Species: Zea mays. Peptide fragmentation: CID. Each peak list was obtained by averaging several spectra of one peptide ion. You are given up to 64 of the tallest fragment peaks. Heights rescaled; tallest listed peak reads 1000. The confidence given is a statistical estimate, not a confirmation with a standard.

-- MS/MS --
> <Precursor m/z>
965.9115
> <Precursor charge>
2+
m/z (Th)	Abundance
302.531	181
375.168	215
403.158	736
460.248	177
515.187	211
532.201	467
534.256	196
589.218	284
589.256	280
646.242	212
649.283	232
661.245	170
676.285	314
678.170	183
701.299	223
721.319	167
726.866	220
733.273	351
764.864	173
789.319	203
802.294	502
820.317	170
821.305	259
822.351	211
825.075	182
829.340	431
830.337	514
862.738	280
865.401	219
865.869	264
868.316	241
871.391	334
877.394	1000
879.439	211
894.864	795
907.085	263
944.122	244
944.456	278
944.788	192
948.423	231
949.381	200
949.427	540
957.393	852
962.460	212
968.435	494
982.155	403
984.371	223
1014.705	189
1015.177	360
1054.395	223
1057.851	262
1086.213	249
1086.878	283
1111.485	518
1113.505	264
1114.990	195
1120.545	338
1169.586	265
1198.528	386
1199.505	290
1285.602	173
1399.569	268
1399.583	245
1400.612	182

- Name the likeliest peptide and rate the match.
  AAMEEGGSSYADLDDMLR [0.99]

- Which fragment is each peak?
  m/z 877.394: y7
m/z 957.393: precursor-NH3 2+
m/z 894.864: y16 2+
m/z 403.158: b4
m/z 1111.485: y9
m/z 802.294: b9-H2O
m/z 532.201: b5
m/z 829.340: y15 2+
m/z 1198.528: y10
m/z 733.273: b8
m/z 589.218: b6
m/z 1399.583: y13
m/z 649.283: y5
m/z 948.423: y8
m/z 1054.395: b11
m/z 375.168: a4
m/z 646.242: b7
m/z 534.256: y4
m/z 820.317: b9

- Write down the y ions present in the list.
  y4, y5, y7, y8, y9, y10, y13, y15 and y16.

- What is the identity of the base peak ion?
  m/z 877.394 is y7: the last 7 residues (DLDDMLR), charge 1+.